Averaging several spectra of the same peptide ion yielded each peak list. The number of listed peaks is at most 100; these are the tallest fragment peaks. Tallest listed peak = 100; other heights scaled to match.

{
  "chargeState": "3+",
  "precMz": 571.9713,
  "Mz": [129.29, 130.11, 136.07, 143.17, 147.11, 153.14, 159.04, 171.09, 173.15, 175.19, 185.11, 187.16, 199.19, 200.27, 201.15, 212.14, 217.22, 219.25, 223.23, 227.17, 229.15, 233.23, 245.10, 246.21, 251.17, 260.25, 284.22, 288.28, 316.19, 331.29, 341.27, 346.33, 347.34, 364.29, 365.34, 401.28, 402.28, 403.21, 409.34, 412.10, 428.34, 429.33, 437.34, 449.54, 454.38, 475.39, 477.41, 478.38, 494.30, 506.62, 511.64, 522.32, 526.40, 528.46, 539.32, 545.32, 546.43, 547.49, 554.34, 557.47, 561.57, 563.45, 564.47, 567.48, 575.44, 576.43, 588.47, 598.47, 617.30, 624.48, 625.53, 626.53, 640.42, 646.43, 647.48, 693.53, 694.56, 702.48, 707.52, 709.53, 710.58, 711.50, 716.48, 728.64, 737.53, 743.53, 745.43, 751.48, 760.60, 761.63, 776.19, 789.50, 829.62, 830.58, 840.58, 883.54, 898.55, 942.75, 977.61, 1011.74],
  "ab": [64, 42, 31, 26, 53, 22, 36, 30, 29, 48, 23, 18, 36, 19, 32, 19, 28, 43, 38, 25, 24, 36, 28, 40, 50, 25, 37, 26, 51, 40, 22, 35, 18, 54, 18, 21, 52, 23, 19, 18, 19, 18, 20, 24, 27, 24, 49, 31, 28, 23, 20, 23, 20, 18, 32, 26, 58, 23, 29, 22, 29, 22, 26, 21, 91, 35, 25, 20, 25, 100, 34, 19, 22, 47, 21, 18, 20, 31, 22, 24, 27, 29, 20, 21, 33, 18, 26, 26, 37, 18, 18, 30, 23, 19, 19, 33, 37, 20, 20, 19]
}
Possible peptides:
1. HLLLSM(+15.99)ENNAPFALK - confident
PTMs: oxidation on M6; Calculated monoisotopic mass: 1712.8920 Da; Explained intensity: 27%; Cleavages seen: 12 of 14
Peaks accounted for: y5 575.44 | b5-H2O 546.43 | b3 364.29 | y1 147.11 | b2 251.17 | b4 477.41 | y6 646.43 | y3 331.29 | a2 223.23 | y7 760.60 | b2-H2O 233.23 | y5 13C 576.43 | y4 478.38 | b6 711.50 | y5^2 288.28 | b5 564.47 | y2 260.25 | b5-H2O 13C 547.49 | y6 13C 647.48 | y7 13C 761.63 | b3 13C 365.34

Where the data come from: organism=Zea mays. Tandem mass spectra were obtained by HCD. Fragment masses are of low resolution, good to about 0.5 m/z.